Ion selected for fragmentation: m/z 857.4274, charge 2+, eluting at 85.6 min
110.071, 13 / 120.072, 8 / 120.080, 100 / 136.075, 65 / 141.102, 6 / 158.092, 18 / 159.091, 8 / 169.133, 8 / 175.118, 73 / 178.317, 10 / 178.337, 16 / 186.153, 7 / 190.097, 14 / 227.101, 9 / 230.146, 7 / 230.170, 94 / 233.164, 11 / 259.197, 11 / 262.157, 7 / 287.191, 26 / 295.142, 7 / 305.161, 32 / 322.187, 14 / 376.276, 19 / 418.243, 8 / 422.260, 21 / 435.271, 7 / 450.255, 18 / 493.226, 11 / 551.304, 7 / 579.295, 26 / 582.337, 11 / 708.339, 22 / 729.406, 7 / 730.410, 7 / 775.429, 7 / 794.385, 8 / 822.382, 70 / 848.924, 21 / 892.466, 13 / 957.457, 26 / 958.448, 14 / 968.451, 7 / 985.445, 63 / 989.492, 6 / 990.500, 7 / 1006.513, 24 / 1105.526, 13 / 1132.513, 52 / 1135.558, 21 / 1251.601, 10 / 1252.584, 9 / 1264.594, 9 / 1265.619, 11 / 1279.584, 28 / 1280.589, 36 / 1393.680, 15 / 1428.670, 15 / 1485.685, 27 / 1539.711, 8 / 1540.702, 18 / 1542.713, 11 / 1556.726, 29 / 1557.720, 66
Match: (+229.16)-GYEENYFFIFR (0.99)
PTMs: a TMT 6/10/11-plex tag on the N-terminus; Theoretical neutral mass: 1712.8401 Da; Error: +0.1 ppm; Matched intensity: 68%; Species: Homo sapiens; Precursor neutral mass: 1712.840 Da; Residues the ladder does not order: none
Ions assigned: 120.080 is imm(F) | 136.075 is imm(Y) | 158.092 is y1-NH3 | 175.118 is y1 | 230.170 is whole tag | 259.197 is a1 | 287.191 is b1 | 295.142 is int FF | 305.161 is y2-NH3 | 322.187 is y2 | 418.243 is y3-NH3 | 422.260 is a2 | 435.271 is y3 | 450.255 is b2 | 551.304 is a3 | 579.295 is b3 | 582.337 is y4 | 708.339 is b4 | 729.406 is y5 | 794.385 is a5 | 822.382 is b5 | 892.466 is y6 | 957.457 is a6 | 985.445 is b6 | 989.492 is y7-NH3 | 990.500 is y7-NH3 M+1 | 1006.513 is y7 | 1132.513 is b7 | 1135.558 is y8 | 1264.594 is y9 | 1279.584 is b8 | 1280.589 is b8 M+1

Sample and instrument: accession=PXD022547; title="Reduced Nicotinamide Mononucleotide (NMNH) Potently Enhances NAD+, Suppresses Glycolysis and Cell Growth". The biological source of the sample is Homo sapiens. Sample conditions: material: cultured cells. Enzyme: trypsin. MS instrument: Orbitrap Fusion Lumos | fragmentation: HCD.